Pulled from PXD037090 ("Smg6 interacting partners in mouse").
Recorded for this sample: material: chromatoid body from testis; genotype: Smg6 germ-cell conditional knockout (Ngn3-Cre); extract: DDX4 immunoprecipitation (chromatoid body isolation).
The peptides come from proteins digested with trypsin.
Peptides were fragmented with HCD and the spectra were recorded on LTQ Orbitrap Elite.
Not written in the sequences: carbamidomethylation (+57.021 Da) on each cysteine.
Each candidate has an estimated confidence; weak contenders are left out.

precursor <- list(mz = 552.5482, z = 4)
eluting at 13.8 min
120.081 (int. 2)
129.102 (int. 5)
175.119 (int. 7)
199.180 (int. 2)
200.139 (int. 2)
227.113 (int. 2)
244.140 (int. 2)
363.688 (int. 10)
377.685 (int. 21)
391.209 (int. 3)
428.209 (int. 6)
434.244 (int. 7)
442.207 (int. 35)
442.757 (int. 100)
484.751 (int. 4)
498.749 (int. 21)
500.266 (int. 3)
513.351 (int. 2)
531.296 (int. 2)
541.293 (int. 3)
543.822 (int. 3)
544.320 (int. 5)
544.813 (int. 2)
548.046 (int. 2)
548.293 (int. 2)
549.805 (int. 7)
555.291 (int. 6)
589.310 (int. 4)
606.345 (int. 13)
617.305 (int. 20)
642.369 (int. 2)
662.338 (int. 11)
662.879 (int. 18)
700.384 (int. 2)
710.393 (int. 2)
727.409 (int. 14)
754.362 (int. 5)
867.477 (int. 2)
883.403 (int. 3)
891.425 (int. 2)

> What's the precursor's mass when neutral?
It comes to 2206.164 Da, via (m/z − 1.00728) × 4.

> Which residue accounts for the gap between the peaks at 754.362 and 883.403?
The gap comes to 129.041. The residue that fits is glutamate (E), residue mass 129.043.

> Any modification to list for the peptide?
No.

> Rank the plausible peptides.
SRFPEHELIVDPQRQTVR
How sure: very high

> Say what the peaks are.
120.081 → imm. F
175.119 → y1
227.113 → b2-17
244.140 → b2
377.685 → b6^2
391.209 → b3
434.244 → y7-17^2
442.207 → b7^2
442.757 → y7^2
498.749 → b8^2
500.266 → y8^2
541.293 → y9-17^2
548.046 → parent-18^4
548.293 → parent-17^4
549.805 → y9^2
555.291 → b9^2
589.310 → a5
606.345 → y10^2
617.305 → b5
642.369 → y5-17
662.338 → b11^2
710.393 → internal-PQRQTV
727.409 → y12^2
754.362 → b6
867.477 → y7-17
883.403 → b7

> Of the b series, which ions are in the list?
b2, b3, b5, b6, b7, b8, b9 and b11.